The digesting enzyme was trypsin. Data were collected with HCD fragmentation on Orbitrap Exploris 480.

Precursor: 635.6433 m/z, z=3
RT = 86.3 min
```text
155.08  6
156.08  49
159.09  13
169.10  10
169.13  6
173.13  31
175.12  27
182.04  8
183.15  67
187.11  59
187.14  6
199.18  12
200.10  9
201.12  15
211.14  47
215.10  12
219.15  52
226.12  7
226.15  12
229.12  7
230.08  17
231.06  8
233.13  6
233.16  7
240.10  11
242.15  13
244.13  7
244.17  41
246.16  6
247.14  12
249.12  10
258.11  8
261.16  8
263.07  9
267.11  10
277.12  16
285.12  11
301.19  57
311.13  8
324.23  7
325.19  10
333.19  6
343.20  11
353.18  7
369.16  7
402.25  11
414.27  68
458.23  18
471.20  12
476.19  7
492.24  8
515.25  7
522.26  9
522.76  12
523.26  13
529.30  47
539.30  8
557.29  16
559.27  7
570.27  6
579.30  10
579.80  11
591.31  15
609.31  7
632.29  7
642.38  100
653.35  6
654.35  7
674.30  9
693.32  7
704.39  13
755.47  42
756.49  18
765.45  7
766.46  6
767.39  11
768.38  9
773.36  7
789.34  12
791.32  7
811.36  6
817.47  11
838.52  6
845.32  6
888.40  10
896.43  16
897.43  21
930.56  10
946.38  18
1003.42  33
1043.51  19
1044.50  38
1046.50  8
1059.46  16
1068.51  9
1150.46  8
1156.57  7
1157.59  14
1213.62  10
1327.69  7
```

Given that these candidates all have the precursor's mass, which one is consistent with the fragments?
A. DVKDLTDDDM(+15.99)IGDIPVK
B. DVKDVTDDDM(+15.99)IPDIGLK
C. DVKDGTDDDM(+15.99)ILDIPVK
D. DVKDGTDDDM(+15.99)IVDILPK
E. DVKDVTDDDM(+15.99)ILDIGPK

E
Series b and y, matched ions: 3 for A, 10 for B, 4 for C, 5 for D and 14 for E.

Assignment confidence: 99%
Identified fragments: 244.17 is y2 +PK | 301.19 is y3 +G | 414.27 is y4 +I | 529.30 is y5 +D | 642.38 is y6 +L | 755.47 is y7 +I | 215.10 is b2 +DV | 343.20 is b3 +K | 458.23 is b4 +D | 557.29 is b5 +V | 773.36 is b7 +TD | 888.40 is b8 +D | 1003.42 is b9 +D | 1150.46 is b10 +M(+15.99) | 226.15 is y2-H2O | 325.19 is b3-H2O | 187.11 is a2
Probably co-isolated: VFEQAGLLFENNHGVAR [z=3] - 175.12 is y1 | 246.16 is y2 | 247.14 is b2 | 402.25 is y4 | 653.35 is y6 | 767.39 is y7 | 896.43 is y8